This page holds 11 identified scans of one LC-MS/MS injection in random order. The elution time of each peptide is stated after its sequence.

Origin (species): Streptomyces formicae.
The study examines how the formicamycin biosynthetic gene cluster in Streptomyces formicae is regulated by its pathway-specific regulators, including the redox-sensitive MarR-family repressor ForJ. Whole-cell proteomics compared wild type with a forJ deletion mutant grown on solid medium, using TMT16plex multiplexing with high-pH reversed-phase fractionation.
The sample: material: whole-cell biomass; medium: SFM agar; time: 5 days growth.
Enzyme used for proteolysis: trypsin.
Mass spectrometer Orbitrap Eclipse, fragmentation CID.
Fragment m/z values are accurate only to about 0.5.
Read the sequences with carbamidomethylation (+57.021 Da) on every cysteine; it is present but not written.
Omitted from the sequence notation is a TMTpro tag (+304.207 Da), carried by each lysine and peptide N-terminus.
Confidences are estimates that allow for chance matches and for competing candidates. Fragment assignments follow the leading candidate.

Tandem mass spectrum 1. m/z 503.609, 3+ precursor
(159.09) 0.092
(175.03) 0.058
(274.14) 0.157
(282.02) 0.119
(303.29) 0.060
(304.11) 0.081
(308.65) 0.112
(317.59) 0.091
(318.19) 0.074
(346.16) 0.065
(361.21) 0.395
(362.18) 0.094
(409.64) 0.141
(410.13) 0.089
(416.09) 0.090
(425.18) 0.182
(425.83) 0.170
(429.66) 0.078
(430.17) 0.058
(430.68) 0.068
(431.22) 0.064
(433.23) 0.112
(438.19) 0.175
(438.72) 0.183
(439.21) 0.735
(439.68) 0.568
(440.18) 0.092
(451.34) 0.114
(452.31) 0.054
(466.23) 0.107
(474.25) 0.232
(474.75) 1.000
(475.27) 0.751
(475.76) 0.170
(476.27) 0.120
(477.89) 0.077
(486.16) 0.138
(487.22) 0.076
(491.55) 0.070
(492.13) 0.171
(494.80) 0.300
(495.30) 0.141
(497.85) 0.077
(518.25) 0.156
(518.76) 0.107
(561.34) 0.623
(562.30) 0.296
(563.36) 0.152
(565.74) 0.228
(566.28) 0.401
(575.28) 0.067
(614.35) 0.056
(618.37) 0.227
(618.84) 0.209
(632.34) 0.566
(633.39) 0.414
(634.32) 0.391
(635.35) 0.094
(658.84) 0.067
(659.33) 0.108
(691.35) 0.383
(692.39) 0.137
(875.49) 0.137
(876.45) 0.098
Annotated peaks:
- y1 +R, 175.03
- y2 +V, 274.14
- y3 +S, 361.21
- y4 +L, 474.25
- y5 +S, 561.34
- y6 +A, 632.34
- y7²⁺ +W, 409.64
- y8 +G, 875.49
- y8²⁺, 438.72
- b5, 691.35
- b6²⁺ +W, 439.21
- b7²⁺ +A, 474.75
- b8²⁺ +S, 518.25
- b9²⁺ +L, 575.28
- b10²⁺ +S, 618.37
- y6-H2O, 614.35
- b11-H2O²⁺, 658.84
- parent-H2O³⁺, 497.85
- imm. W, 159.09
- y5 M+1, 562.30
- b5 M+1, 692.39
- y8 M+1, 876.45
Best hit: GNSAGWASLSVR - secure, 99%
Recorded at 66.3 min

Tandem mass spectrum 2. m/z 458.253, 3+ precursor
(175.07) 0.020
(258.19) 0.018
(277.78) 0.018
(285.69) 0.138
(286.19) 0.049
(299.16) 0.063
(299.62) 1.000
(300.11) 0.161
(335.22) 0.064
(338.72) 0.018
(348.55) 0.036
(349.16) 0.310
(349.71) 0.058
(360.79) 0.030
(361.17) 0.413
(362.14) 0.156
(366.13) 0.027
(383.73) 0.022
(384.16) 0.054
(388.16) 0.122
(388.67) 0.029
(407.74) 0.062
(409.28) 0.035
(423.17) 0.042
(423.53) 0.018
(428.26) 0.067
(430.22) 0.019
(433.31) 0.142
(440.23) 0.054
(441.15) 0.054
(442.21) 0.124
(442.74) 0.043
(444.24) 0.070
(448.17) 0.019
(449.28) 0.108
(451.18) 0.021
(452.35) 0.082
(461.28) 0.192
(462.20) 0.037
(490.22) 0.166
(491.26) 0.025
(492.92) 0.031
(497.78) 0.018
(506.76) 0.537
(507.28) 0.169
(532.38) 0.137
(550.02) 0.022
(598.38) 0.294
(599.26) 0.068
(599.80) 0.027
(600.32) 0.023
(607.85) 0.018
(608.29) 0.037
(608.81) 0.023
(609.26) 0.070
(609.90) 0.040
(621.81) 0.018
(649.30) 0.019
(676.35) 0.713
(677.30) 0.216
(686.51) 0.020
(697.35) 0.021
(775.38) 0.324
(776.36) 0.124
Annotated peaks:
- y2 +WR, 361.17
- y3 +E, 490.22
- y4 +W, 676.35
- y5 +V, 775.38
- y5²⁺, 388.16
- b2 +GV, 461.28
- b3 +H, 598.38
- b3²⁺, 299.62
- b4 +V, 697.35
- b4²⁺, 349.16
- b5²⁺ +W, 442.21
- b6²⁺ +E, 507.28
- b7²⁺ +W, 599.80
- a2 or b5-H2O²⁺, 433.31
- parent-H2O³⁺, 452.35
- b2 M+1, 462.20
- y3 M+1, 491.26
- b3 M+1, 599.26
- y4 M+1, 677.30
- y5 M+1, 776.36
Best hit: GVHVWEWR - secure, 99%
Recorded at 68.8 min

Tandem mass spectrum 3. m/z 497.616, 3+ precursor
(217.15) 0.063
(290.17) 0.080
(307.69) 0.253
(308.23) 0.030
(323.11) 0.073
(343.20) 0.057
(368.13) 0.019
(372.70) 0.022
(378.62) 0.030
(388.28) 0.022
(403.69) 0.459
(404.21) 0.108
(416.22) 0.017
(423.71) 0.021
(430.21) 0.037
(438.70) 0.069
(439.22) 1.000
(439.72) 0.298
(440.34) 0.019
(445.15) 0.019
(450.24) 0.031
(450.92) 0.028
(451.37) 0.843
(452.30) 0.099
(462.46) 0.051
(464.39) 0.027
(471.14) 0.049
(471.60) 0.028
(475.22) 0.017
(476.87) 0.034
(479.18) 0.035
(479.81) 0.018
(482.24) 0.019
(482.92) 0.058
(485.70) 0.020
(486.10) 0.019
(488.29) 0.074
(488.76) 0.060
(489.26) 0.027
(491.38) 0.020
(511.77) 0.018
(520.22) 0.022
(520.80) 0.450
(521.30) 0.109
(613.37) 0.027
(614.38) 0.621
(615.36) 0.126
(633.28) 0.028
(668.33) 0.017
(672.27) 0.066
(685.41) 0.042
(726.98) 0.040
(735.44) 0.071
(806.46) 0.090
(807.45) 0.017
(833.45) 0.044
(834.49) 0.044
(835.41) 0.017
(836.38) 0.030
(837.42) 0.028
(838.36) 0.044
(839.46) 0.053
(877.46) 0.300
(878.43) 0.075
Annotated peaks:
- y1 +K, 451.37
- y2 +Y, 614.38
- y2²⁺, 307.69
- y3 +A, 685.41
- b4, 735.44
- b5 +A, 806.46
- b5²⁺, 403.69
- b6 +A, 877.46
- b6²⁺, 439.22
- b7²⁺ +Y, 520.80
- y1 M+1, 452.30
- y2 M+1, 615.36
- b5 M+1, 807.45
- b6 M+1, 878.43
Best hit: DSLDAAYK - secure, 99%
Recorded at 58.7 min

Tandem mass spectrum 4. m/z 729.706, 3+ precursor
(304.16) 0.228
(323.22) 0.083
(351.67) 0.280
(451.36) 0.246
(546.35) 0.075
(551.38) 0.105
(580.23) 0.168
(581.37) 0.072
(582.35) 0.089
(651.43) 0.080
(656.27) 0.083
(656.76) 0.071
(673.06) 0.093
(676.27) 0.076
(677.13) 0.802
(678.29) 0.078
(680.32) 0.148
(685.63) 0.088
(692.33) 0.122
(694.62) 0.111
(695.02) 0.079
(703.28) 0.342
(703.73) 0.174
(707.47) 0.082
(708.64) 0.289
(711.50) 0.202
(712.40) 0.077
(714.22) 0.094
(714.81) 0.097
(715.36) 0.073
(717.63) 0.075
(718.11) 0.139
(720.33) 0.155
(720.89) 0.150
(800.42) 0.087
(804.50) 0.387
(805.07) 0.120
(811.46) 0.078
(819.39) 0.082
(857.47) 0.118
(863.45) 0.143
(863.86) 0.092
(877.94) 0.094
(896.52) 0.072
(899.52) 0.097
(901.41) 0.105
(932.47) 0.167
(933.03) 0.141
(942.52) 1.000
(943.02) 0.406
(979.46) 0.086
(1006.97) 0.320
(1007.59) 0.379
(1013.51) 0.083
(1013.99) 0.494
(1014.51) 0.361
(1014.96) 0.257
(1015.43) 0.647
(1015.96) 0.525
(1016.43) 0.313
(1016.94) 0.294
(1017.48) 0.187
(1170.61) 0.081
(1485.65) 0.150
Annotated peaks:
- y2 +ER, 304.16
- y4 +LE, 546.35
- y5²⁺ +R, 351.67
- y14²⁺, 804.50
- b2 +CD, 580.23
- b3 +A, 651.43
- b5 +SY, 901.41
- b5²⁺, 451.36
- b7²⁺ +VT, 551.38
- b11, 1485.65
- b13²⁺ +RL, 877.94
- b14²⁺ +E, 942.52
- b15²⁺ +E, 1006.97
- y6-NH3, 800.42
- y10-NH3, 1170.61
- b4-H2O, 720.33
- b10-H2O²⁺, 677.13
- b2 M+1, 581.37
Best hit: CDASYVTGLVDRLEER - secure, 99%
Recorded at 86.2 min

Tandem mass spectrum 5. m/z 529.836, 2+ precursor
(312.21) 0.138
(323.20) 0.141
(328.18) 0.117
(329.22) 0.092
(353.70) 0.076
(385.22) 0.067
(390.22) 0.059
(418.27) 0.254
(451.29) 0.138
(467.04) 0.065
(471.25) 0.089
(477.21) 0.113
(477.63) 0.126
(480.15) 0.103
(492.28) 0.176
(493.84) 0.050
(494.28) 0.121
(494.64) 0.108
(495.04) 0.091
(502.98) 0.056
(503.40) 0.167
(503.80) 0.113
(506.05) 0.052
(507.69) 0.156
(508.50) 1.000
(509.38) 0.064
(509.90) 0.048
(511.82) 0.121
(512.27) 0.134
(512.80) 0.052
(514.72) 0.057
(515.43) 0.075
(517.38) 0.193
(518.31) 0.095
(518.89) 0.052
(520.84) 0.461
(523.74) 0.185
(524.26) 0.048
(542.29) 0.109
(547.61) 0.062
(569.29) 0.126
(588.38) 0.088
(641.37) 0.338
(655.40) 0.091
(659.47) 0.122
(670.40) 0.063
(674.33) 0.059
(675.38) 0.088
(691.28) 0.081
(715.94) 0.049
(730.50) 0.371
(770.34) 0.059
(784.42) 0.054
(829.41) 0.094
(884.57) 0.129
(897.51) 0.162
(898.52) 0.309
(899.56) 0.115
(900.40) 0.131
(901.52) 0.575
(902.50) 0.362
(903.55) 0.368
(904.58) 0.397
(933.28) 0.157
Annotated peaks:
- y3 +PGR, 329.22
- y5 +AA, 471.25
- y6 +A, 542.29
- y7 +V, 641.37
- b1 +L, 418.27
- b2 +V, 517.38
- b3 +A, 588.38
- b4 +A, 659.47
- b5 +A, 730.50
- b7 +PG, 884.57
- y3-NH3, 312.21
- y6-H2O, 524.26
- a1, 390.22
- parent-H2O²⁺, 520.84
Best hit: LVAAAPGR - secure, 99%
Recorded at 52.3 min

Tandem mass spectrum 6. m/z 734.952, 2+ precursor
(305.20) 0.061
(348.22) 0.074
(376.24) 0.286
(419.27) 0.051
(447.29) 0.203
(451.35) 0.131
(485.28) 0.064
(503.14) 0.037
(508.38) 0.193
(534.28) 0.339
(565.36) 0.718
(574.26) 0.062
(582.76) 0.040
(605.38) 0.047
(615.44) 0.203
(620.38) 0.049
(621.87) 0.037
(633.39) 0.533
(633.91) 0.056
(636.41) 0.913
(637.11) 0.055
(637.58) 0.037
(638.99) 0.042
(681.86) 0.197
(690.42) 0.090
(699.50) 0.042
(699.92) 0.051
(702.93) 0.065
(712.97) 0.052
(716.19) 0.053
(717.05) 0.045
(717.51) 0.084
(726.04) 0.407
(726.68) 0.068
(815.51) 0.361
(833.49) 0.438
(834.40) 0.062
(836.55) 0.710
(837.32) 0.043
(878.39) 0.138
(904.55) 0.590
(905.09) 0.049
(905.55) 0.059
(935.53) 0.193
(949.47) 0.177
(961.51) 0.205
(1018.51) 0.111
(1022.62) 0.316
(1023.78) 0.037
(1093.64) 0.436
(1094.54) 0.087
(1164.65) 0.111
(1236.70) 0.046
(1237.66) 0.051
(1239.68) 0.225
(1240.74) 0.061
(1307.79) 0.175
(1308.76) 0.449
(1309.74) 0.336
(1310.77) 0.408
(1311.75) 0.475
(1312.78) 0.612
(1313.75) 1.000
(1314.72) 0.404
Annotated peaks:
- y1 +K, 451.35
- y2 +G, 508.38
- y3 +G, 565.36
- y4 +A, 636.41
- y6 +TV, 836.55
- y7 +V, 935.53
- y8 +S, 1022.62
- y9 +A, 1093.64
- b1 +A, 376.24
- b2 +A, 447.29
- b3 +S, 534.28
- b4 +V, 633.39
- b6 +TV, 833.49
- b7 +A, 904.55
- b8 +G, 961.51
- b9 +G, 1018.51
- b4-H2O, 615.44
- b6-H2O, 815.51
- a1, 348.22
- a2, 419.27
- a4, 605.38
- parent-H2O²⁺, 726.04
- b6 M+1, 834.40
- y8 M+1, 1023.78
- y9 M+1, 1094.54
Best hit: AASVTVAGGK - secure, 99%
Recorded at 52.6 min

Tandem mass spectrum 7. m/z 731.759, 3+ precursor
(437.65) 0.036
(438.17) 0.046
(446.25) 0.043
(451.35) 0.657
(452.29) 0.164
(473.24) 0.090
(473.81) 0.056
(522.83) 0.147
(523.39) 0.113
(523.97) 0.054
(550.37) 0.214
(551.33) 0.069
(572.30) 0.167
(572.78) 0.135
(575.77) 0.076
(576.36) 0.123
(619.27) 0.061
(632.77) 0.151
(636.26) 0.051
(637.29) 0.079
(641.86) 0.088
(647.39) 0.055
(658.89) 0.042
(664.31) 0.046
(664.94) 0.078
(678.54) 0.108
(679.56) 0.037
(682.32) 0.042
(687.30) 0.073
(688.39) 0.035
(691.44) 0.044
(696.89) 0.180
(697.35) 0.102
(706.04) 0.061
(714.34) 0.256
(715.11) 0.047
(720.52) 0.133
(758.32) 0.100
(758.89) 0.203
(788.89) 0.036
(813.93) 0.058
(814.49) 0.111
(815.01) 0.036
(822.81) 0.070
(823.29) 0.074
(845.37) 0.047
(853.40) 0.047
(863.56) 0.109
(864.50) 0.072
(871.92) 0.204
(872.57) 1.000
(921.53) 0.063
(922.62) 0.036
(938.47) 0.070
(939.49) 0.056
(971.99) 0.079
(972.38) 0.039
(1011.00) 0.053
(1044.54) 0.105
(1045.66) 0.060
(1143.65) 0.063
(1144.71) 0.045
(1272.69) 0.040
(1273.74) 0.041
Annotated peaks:
- y1 +K, 451.35
- y2 +V, 550.37
- y3 +Q, 678.54
- y5 +NE, 921.53
- b7, 1044.54
- b7²⁺, 522.83
- b8 +V, 1143.65
- b8²⁺, 572.30
- b9 +E, 1272.69
- b11²⁺ +NE, 758.89
- b13²⁺ +QV, 871.92
- y1 M+1, 452.29
- y2 M+1, 551.33
- y3 M+1, 679.56
- y5 M+1, 922.62
- b7 M+1, 1045.66
- b8 M+1, 1144.71
- b9 M+1, 1273.74
Best hit: DLVIEAVVENEQVK - secure, 99%
Recorded at 90.2 min

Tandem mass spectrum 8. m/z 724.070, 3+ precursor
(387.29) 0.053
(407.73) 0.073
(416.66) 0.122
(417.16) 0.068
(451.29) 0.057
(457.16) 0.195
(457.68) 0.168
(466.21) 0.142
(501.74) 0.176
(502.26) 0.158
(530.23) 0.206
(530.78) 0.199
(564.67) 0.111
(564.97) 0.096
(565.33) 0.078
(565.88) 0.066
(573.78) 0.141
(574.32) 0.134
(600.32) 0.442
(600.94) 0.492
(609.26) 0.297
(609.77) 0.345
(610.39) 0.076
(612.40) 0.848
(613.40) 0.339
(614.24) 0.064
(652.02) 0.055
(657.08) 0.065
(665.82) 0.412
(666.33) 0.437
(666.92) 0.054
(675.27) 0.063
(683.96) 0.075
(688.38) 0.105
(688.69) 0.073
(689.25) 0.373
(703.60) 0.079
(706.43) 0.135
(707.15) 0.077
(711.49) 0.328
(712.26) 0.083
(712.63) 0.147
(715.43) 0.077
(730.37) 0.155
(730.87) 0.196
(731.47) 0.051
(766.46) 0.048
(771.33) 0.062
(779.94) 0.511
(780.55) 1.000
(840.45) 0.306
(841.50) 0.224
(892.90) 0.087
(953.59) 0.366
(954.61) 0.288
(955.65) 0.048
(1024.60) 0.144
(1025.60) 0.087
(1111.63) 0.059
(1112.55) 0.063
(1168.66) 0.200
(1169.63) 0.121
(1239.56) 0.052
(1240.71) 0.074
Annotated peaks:
- y3 +LVR, 387.29
- y6 +PGA, 612.40
- y7 +V, 711.49
- y8 +E, 840.45
- y9 +L, 953.59
- y10 +A, 1024.60
- y11 +S, 1111.63
- y12 +G, 1168.66
- b5²⁺, 416.66
- b6²⁺ +V, 466.21
- b7²⁺ +A, 501.74
- b8²⁺ +G, 530.23
- b9²⁺ +S, 573.78
- b10²⁺ +A, 609.77
- b11²⁺ +L, 666.33
- b12²⁺ +E, 730.87
- b13²⁺ +V, 779.94
- b16²⁺ +PGA, 892.90
- b9-H2O²⁺, 564.97
- b10-H2O²⁺, 600.32
- y6 M+1, 613.40
- y10 M+1, 1025.60
- y12 M+1, 1169.63
Best hit: MTHASVAGSALEVPGALVR - secure, 99%
Recorded at 73.5 min

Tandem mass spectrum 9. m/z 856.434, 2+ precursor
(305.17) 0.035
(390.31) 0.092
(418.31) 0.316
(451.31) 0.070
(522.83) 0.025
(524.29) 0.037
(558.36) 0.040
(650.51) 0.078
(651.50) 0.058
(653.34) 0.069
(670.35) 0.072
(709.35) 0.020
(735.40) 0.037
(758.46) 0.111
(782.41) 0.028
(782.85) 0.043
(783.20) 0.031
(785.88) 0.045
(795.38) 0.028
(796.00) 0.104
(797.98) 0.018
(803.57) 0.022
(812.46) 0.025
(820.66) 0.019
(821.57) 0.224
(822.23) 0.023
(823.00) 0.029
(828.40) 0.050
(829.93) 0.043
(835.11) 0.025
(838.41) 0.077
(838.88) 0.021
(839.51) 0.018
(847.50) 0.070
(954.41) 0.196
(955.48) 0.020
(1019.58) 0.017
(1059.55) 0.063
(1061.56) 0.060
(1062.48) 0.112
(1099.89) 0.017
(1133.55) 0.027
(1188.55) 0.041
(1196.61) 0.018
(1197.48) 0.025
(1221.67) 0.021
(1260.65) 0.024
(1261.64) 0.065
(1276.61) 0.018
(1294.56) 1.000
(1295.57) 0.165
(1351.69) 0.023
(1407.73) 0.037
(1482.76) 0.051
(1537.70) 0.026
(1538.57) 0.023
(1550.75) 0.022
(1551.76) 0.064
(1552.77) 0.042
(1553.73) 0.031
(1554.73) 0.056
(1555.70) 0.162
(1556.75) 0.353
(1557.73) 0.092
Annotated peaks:
- y3 +YWR, 524.29
- y4 +E, 653.34
- y5 +E, 782.41
- y7 +TA, 954.41
- y10 +GAD, 1197.48
- y11 +P, 1294.56
- b1 +L, 418.31
- b5, 758.46
- b8 +TAE, 1059.55
- b9 +E, 1188.55
- b10 +Y, 1351.69
- b11 +W, 1537.70
- y11-H2O, 1276.61
- a1, 390.31
- parent-H2O²⁺, 847.50
- y7 M+1, 955.48
- y11 M+1, 1295.57
- b11 M+1, 1538.57
Best hit: LPGADTAEEYWR - secure, 99%
Recorded at 74.9 min

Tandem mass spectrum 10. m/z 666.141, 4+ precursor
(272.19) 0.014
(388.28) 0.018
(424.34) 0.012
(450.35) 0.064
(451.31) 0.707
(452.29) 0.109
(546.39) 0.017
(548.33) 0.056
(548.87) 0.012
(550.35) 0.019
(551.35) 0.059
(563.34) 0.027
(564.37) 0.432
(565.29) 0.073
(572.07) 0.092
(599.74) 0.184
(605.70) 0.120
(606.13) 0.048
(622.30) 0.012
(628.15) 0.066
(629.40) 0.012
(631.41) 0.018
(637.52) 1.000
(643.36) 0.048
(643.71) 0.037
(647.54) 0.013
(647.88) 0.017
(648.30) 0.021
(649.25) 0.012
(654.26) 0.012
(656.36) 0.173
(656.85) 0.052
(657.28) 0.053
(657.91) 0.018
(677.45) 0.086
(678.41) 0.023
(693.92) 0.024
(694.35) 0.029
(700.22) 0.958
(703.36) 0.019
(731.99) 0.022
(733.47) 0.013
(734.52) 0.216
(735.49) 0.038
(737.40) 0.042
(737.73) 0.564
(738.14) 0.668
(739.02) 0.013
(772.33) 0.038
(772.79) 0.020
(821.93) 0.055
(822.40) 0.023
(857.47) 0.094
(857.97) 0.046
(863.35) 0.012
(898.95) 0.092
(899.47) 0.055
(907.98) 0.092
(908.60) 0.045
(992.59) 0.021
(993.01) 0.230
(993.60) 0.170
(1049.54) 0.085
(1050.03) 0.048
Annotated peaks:
- y1 +K, 451.31
- y2 +I, 564.37
- y3 +L, 677.45
- y4 +G, 734.52
- b11²⁺, 772.33
- b12²⁺ +V, 821.93
- b13²⁺ +A, 857.47
- b14²⁺ +T, 907.98
- b16²⁺ +IG, 993.01
- b17²⁺ +L, 1049.54
- b14-H2O²⁺, 898.95
- y1 M+1, 452.29
- y2 M+1, 565.29
- y3 M+1, 678.41
- y4 M+1, 735.49
Best hit: NRGEPLDDLTQVATIGLIK - secure, 99%
Recorded at 93.9 min

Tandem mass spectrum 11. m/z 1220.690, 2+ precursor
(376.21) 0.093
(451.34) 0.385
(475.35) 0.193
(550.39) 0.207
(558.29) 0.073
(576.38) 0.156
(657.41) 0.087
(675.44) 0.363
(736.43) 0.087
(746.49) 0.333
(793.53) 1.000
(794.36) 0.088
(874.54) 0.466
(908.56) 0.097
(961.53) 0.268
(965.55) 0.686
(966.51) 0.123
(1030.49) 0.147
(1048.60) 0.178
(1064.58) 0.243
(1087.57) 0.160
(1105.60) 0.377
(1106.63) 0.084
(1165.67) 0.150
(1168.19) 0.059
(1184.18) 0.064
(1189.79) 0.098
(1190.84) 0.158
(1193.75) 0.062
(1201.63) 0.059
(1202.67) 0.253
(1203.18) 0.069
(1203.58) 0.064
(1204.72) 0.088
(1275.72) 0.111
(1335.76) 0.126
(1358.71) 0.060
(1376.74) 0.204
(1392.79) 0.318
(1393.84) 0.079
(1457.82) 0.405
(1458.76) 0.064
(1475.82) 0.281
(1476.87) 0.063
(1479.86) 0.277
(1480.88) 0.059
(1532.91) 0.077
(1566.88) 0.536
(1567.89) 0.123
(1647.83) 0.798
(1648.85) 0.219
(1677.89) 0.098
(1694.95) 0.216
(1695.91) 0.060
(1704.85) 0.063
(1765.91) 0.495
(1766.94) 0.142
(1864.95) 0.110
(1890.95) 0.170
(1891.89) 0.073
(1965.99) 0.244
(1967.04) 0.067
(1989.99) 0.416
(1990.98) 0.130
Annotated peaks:
- y1 +K, 451.34
- y2 +V, 550.39
- y3 +W, 736.43
- y4 +G, 793.53
- y5 +D, 908.56
- y6 +G, 965.55
- y7 +V, 1064.58
- y8 +T, 1165.67
- y10 +IG, 1335.76
- y11 +G, 1392.79
- y12 +S, 1479.86
- y13 +S, 1566.88
- y14 +Q, 1694.95
- y15 +A, 1765.91
- y16 +V, 1864.95
- y17 +T, 1965.99
- b1 +A, 376.21
- b2 +V, 475.35
- b3 +T, 576.38
- b4 +V, 675.44
- b5 +A, 746.49
- b6 +Q, 874.54
- b7 +S, 961.53
- b8 +S, 1048.60
- b9 +G, 1105.60
- b11 +IG, 1275.72
- b12 +T, 1376.74
- b13 +V, 1475.82
- b14 +G, 1532.91
- b15 +D, 1647.83
- b16 +G, 1704.85
- b17 +W, 1890.95
- b18 +V, 1989.99
- y9-H2O, 1204.72
- y14-NH3, 1677.89
- b3-H2O, 558.29
- b4-H2O, 657.41
- b8-H2O, 1030.49
- b9-H2O, 1087.57
- b10-NH3, 1201.63
- b12-H2O, 1358.71
- b13-H2O, 1457.82
- y4 M+1, 794.36
- y6 M+1, 966.51
- b9 M+1, 1106.63
- y11 M+1, 1393.84
- b13 M+1, 1476.87
- y12 M+1, 1480.88
- y13 M+1, 1567.89
- b15 M+1, 1648.85
- y14 M+1, 1695.91
- y15 M+1, 1766.94
- b17 M+1, 1891.89
- y17 M+1, 1967.04
- b18 M+1, 1990.98
Best hit: AVTVAQSSGIGTVGDGWVK - secure, 99%
Recorded at 79.5 min